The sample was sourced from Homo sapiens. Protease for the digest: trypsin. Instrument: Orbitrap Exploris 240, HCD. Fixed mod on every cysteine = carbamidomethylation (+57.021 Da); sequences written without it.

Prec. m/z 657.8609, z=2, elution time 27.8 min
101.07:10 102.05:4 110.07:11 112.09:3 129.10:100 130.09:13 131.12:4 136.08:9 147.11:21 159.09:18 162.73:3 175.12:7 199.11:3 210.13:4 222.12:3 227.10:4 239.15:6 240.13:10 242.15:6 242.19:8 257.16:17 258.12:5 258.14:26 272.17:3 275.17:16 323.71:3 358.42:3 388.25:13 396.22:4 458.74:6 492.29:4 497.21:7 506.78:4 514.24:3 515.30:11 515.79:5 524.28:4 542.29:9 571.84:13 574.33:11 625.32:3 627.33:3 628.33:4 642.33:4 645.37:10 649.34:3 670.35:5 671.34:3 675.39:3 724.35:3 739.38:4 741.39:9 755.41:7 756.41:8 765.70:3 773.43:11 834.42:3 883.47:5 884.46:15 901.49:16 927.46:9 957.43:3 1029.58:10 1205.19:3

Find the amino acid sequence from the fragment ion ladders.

Precursor m/z 657.8609 at 2+ works out to 1313.707 Da neutral mass.

Beginning at water plus a proton (19.018), read the y ions from the C-terminus:
y1 147.11: +128.09 = K
y2 275.17: +128.06 = Q
y3 388.25: +113.08 = L/I
y4 574.33: +186.08 = W
y5 645.37: +71.04 = A
y6 773.43: +128.06 = Q
y7 901.49: +128.06 = Q
y8 1029.58: +128.09 = K
Step from the final y ion to the whole peptide (MH+): 285.13 = possibly E + R, or V + W

b series (read from the N-terminus; start 1.007, a proton):
b(n) 542.29: +541.28 = an unresolved gap
b(n) 670.35: +128.06 = Q
b(n) 741.39: +71.04 = A
b(n) 927.46: +186.07 = W
Mass difference, last b ion to MH+ minus H2O: 369.24 = an unresolved gap

From these steps alone: <285.13>KQQAWLQK. Each L may be isoleucine.

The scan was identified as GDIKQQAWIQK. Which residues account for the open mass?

285.13 Da is GDI, whose residues add up to 285.132.
Its calculated mass is 1313.709 Da, and the precursor gives 1313.707.

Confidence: 0.99
Identified fragments: 101.07: immonium Q, 129.10: y1-18, 130.09: y1-17, 147.11: y1, 159.09: immonium W, 242.15: IQ internal, 242.19: IK internal, 257.16: y2-18, 258.12: AW internal, 258.14: a3, 275.17: y2, 388.25: y3, 396.22: b4-18, 506.78: y8-17^2, 514.24: QQAW internal, 515.30: y8^2, 524.28: b5-18, 542.29: b5, 571.84: y9^2, 574.33: y4, 645.37: y5, 649.34: prec-17^2, 670.35: b6, 724.35: b7-17, 741.39: b7, 756.41: y6-17, 773.43: y6, 884.46: y7-17, 901.49: y7, 927.46: b8, 1029.58: y8